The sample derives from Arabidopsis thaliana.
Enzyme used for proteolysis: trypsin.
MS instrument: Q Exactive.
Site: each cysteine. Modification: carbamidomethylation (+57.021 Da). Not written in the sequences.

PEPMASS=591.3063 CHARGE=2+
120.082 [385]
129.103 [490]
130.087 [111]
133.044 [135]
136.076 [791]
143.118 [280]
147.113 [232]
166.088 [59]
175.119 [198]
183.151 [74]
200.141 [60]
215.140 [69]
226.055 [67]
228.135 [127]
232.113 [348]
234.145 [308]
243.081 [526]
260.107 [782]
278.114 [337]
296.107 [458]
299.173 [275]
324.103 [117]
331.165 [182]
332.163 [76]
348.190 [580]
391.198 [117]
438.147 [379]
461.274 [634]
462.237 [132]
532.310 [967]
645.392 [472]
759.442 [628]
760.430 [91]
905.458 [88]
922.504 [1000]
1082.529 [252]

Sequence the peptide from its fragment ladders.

The precursor at m/z 591.3063, charge 2+, has a neutral mass of 1180.598 Da.

For the y series, read from the C-terminus and start from water plus a proton (19.018):
y1 147.113: +128.095 = K
y2 234.145: +87.032 = S
y3 348.190: +114.045 = N
y4 461.274: +113.084 = L/I
y5 532.310: +71.036 = A
y6 645.392: +113.082 = L/I
y7 759.442: +114.050 = N
y8 922.504: +163.062 = Y
y9 1082.529: +160.025 = C(+57.02)
Between the last y ion and the whole peptide (MH+): 99.08 = V

It matches VCYNIALNSK, which is 1180.591 Da by calculation. The ladders do not distinguish L from I.

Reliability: 99%
What each peak is: 922.50 [y8], 532.31 [y5], 136.08 [immonium Y], 260.11 [b2], 461.27 [y4], 759.44 [y7], 348.19 [y3], 129.10 [y1-H2O], 645.39 [y6], 296.11 [int(CY-CO)], 438.15 [int(CYN)], 232.11 [a2], 278.11 [int(YN)], 234.15 [y2], 299.17 [int(NIA)], 1082.53 [y9], 147.11 [y1], 331.17 [y3-NH3], 133.04 [immonium C(cam)], 462.24 [int(YNIA)], 228.14 [int(NI)], 391.20 [int(YNI)], 324.10 [int(CY)], 130.09 [y1-NH3], 200.14 [int(NI-CO)]